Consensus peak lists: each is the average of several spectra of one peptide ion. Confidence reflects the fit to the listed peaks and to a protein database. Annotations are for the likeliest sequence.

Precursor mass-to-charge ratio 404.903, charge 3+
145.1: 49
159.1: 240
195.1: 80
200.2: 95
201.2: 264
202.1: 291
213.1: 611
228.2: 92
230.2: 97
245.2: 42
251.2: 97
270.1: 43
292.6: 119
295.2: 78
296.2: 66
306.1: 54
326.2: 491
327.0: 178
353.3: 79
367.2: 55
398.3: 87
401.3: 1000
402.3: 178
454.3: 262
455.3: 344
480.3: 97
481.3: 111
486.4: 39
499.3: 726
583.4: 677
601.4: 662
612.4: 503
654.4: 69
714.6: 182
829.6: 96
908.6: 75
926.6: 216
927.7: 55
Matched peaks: 401.3 is y3 | 499.3 is b5 | 601.4 is y5 | 612.4 is b6 | 201.2 is y3^2+ | 454.3 is y4-18 or b9-18^2+ | 159.1 is b2 | 926.6 is y8 | 714.6 is y6 | 402.3 is y3 M+1 | 481.3 is b5-18 | 829.6 is y7 | 367.2 is b4-17 | 927.7 is y8 M+1
Top hit: SAKPDLEALLR 99%
Chemical formula: C53H93N15O17
Share of listed intensity explained: 54%
Cleavages seen: 6 of 10

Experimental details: Organism(s): Zea mays. Fragmented using HCD. Fragment m/z values are accurate only to about 0.5.